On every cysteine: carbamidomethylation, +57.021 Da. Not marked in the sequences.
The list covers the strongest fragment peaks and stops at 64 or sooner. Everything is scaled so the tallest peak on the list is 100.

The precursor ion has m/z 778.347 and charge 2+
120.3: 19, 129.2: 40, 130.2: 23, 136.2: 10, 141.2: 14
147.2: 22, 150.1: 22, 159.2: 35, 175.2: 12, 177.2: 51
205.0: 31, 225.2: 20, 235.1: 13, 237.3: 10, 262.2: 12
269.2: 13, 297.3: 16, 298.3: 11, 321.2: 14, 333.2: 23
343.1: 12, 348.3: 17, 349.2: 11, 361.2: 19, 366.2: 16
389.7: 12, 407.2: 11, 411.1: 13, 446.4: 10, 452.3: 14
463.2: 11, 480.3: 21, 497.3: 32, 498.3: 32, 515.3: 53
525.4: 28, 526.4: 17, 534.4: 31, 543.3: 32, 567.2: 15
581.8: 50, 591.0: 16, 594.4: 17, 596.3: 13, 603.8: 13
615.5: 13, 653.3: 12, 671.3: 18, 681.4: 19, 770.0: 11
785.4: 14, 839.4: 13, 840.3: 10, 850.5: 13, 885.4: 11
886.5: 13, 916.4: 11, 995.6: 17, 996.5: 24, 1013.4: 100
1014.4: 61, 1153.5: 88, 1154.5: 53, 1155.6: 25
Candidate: GFNSHPMNHGGSWK [firm, 99%]
Modified residues: none | Molecular formula: C68H94N22O19S | Theoretical neutral mass: 1554.6786 Da | Matched intensity: 37% | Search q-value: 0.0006 | Measured neutral mass: 1554.679 Da
Ion assignments:
147.2  y1
333.2  y2
534.4  y5
671.3  y6
785.4  y7
916.4  y8
1013.4  y9
205.0  b2
543.3  b5
885.4  b8
129.2  y1-H2O
653.3  y6-H2O
177.2  a2
515.3  a5
159.2  Imm-W
1014.4  y9 isotope

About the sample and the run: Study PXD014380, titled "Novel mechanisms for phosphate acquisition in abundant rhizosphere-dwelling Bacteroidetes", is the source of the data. The sample under study is from Flavobacterium sp. 316. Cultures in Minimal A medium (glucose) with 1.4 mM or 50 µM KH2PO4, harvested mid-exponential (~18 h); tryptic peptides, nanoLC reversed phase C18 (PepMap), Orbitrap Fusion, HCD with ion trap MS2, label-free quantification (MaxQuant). Conditions of this sample: strain: DSM2064 (UW101); treatment: phosphate deplete; dose: 50 µM KH2PO4; medium: Minimal A medium with glucose. The proteins were cleaved with trypsin. Mass spectrometer: Orbitrap Fusion ETD. Fragments were measured at unit resolution, so match them within 0.5 m/z.